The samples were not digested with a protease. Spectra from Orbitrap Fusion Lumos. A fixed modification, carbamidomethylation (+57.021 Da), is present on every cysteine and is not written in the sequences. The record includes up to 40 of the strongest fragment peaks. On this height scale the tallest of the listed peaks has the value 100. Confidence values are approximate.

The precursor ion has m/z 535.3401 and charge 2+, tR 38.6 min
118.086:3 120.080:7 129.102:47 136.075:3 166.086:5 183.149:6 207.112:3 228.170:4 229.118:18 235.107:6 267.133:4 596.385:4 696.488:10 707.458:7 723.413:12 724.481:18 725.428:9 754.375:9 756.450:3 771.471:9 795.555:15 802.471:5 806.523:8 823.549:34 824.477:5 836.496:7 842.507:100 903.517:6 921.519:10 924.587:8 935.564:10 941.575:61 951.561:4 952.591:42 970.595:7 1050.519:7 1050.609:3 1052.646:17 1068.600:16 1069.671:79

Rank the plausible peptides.
1. KVAGRVIVEV 99%

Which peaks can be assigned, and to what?
842.507	y8
1069.671	precursor
941.575	y9
952.591	b9
823.549	b8
724.481	b7
229.118	y2-H2O
795.555	a8
935.564	b9-NH3
696.488	a7
771.471	y7
806.523	b8-NH3
707.458	b7-NH3
228.170	b2
118.086	y1

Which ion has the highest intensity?
At m/z 842.507: y8, corresponding to the last 8 residues (AGRVIVEV), charge 1+.

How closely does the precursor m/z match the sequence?
Calculated m/z 535.3400 implies an error of +0.1 ppm.